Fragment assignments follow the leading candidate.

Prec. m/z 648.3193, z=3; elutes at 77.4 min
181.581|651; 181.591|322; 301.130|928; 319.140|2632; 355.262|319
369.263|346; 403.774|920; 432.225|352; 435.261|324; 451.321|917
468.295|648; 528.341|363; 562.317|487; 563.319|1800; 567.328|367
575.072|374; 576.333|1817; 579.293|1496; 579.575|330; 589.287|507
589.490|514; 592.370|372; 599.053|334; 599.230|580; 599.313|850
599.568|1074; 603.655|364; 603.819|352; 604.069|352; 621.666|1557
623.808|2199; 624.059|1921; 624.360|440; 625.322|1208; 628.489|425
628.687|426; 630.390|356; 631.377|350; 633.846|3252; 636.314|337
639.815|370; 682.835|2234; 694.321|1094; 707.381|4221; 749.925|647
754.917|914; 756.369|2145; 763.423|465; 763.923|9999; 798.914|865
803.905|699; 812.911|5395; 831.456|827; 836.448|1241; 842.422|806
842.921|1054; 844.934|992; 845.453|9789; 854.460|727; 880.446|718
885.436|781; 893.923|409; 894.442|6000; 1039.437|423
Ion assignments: y2-H2O = 301.13, y2 = 319.14, b1²⁺ = 369.26, b2-H3PO4²⁺ = 403.77, y3 = 432.23, b3-H3PO4²⁺ = 468.30, b5-H3PO4²⁺ = 576.33, y4 = 579.29, b5²⁺ = 625.32, b6-H3PO4²⁺ = 633.85, b6²⁺ = 682.84, y5 = 694.32, b7-H3PO4²⁺ = 707.38, b7²⁺ = 756.37, b8-H3PO4²⁺ = 763.92, b8-H2O²⁺ = 803.91, b8²⁺ = 812.91, b9-H3PO4²⁺ = 845.45, b9-H2O²⁺ = 885.44, b9²⁺ = 894.44, y8 = 1039.44
Candidates, best first:
#1 [TMTpro]-K[TMTpro]S[Phospho]ETDDFIYH (prob. 99%)
Molecular formula: C72[13C]14H130N15[15N]4O29P
Precursor error: -0.5 ppm
Source protein: Histone-lysine N-methyltransferase SET7 (PF3D7_1115200, Q8IIL1)
Measured neutral mass: 1941.936 Da
Termini: one end was not made by the enzyme
Order not fixed by the main ion series: E3-D5

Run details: Material from Plasmodium falciparum 3D7 was analysed. Experimental condition: strain: 3D7; material: schizonts; treatment: compound 2 for 2 h then washout for 15 min; extract: phosphopeptides (SMOAC TiO2 and Fe-NTA), high pH reversed-phase fraction; tmt mix: PKG-GFP control, pkg T695A and pkg T695E lines (rapamycin treated), 3 biological x 2 technical replicates; fraction: 4. The protease here was trypsin. The instrument was Orbitrap Eclipse, and the fragmentation method was CID.